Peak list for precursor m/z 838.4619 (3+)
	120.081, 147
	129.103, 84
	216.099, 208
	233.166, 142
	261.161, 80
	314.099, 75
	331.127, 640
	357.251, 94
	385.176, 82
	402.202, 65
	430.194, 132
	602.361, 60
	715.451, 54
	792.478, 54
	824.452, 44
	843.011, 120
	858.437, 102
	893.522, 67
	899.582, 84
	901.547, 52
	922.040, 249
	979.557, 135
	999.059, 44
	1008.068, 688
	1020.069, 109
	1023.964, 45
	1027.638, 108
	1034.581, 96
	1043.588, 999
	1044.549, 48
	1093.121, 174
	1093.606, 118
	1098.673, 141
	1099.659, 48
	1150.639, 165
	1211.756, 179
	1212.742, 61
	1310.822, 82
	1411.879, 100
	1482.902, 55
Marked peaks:
ion	m/z
F immonium	120.081
y(8)	858.437
y(19)-H2O^2+	1020.069
Best candidate: SLAGQKVVGFDLVEVLPALDASER (0.60)
Precursor neutral mass: 2512.364 Da
Further peaks fit a co-eluting peptide: TNDVAGDGTTTATVLAQAIIREGLK, charge 3, m/z 839.12; its peaks: b(2) 216.099, b(3) 331.127, b(4) 430.194, y(5) 602.361, y(6) 715.451, y(12) 1310.822, y(14) 1482.902

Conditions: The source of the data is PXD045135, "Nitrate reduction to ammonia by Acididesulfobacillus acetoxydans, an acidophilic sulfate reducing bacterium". Sample from Acididesulfobacillus acetoxydans. Experimental condition: strain: DSM 29876; material: cells; medium: anoxic basal medium with glycerol and yeast extract; time: mid-exponential phase; treatment: nitrate as electron acceptor (20 mM nitrate). The protease used was trypsin. Instrument: Orbitrap Exploris 480, HCD.